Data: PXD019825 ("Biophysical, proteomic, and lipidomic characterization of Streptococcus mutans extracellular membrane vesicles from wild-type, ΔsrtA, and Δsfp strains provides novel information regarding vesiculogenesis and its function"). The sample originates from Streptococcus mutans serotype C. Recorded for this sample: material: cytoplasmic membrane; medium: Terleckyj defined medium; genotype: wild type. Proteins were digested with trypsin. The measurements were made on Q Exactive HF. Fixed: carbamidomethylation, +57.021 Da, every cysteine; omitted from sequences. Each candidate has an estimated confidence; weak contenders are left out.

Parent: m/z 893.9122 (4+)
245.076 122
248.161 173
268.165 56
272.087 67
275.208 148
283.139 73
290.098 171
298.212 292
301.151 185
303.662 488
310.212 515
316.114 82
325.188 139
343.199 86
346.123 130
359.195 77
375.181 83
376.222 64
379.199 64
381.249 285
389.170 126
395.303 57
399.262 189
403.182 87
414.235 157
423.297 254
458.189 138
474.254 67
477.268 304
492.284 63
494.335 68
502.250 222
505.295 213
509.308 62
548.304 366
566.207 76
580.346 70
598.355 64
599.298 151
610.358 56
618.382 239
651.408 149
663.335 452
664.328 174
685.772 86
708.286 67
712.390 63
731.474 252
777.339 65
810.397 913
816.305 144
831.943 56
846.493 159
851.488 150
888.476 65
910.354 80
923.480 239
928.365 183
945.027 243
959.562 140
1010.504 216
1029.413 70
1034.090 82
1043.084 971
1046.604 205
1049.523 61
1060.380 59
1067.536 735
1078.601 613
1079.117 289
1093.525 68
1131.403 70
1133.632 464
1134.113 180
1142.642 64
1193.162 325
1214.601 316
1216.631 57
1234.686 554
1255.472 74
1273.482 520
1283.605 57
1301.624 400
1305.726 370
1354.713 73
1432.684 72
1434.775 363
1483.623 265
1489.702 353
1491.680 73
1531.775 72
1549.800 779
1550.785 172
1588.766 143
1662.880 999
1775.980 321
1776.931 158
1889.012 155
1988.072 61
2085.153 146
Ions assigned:
m/z 248.161: y2
m/z 376.222: y3
m/z 477.268: y4
m/z 548.304: y5
m/z 663.335: y6
m/z 810.397: y7
m/z 923.480: y8
m/z 1010.504: y9
m/z 1067.536: y10
m/z 1214.601: y11
m/z 1301.624: y12
m/z 1432.684: y13
m/z 1489.702: y14
m/z 1588.766: y15
m/z 458.189: b5
m/z 708.286: b7
m/z 928.365: b9
m/z 1029.413: b10
m/z 1273.482: b12
m/z 1483.623: b14
m/z 359.195: y3-NH3
m/z 1049.523: y10-H2O
m/z 599.298: y11-NH3 2+
m/z 1283.605: y12-H2O
m/z 1093.525: y21-NH3 2+
m/z 910.354: b9-H2O
m/z 1255.472: b12-H2O
m/z 272.087: internal SSD-H2O
m/z 283.139: internal ATQ-H2O
m/z 290.098: internal SSD
m/z 301.151: internal ATQ
m/z 310.212: internal PIV
m/z 316.114: internal AN[Deamidated]E
m/z 346.123: internal TED
m/z 403.182: internal SSDI
Top candidate: AAAN[Deamidated]ESYGYTEDPIVSSDIVGMSFGSLFDATQTK
Confidence: 90%
Modified residues: deamidation on N4
Chemical formula: C156H234N36O58S
Calculated monoisotopic mass: 3571.6188 Da
Precursor error: +0.2 ppm
Share of listed intensity explained: 37%
Cleavages seen: 20 of 33
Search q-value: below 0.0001
Protein: Glyceraldehyde-3-phosphate dehydrogenase (gapC, Q8DVV3)
Position in protein: 266-299
Taxon: Streptococcus mutans
Neutral mass: 3571.620 Da
Order not shown by the fragments: A1-E5, S6-Y7, G8-Y9, E11-D12, P13-I14, V15-I19, T33-K34